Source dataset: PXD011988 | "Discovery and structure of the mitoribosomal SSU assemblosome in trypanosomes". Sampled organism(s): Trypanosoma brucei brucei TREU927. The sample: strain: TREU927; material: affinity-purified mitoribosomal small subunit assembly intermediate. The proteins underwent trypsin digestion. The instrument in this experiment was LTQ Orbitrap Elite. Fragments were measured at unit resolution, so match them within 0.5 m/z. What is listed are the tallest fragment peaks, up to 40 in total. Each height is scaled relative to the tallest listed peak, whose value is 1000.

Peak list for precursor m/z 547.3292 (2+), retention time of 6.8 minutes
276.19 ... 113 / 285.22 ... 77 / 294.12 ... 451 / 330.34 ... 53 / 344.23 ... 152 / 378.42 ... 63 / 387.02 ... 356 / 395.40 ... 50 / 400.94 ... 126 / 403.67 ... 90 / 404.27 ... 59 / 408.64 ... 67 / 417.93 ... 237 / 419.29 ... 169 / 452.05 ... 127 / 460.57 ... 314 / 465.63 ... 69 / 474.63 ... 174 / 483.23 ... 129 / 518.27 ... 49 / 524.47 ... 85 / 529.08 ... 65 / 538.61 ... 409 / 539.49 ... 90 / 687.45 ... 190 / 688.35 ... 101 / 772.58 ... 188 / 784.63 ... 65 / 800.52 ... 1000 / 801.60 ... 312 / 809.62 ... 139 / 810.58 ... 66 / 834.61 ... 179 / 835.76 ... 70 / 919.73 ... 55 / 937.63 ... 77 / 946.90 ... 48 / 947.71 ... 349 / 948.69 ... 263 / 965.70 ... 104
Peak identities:
| m/z | ion |
|---|---|
| 294.12 | y2 |
| 809.62 | y7 |
| 937.63 | y8 |
| 285.22 | b2 |
| 524.47 | b5 |
| 687.45 | b6 |
| 800.52 | b7 |
| 400.94 | b7 2+ |
| 947.71 | b8 |
| 474.63 | b8 2+ |
| 276.19 | y2-H2O |
| 772.58 | a7 |
| 538.61 | prec-H2O 2+ |
| 688.35 | b6 isotope |
| 801.60 | b7 isotope |
| 810.58 | y7 isotope |
| 948.69 | b8 isotope |
Peptide candidates:
  RKPAAYIFK (secure)
Modified residues: none
Monoisotopic mass: 1092.6444 Da
Precursor mass error: -0.5 ppm
Matched intensity: 61%
Backbone bonds with an ion: 6 of 8
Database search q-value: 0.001
Source protein: Uncharacterized protein (Tb09.211.2430, Q38DR3)
Position in protein: 589-597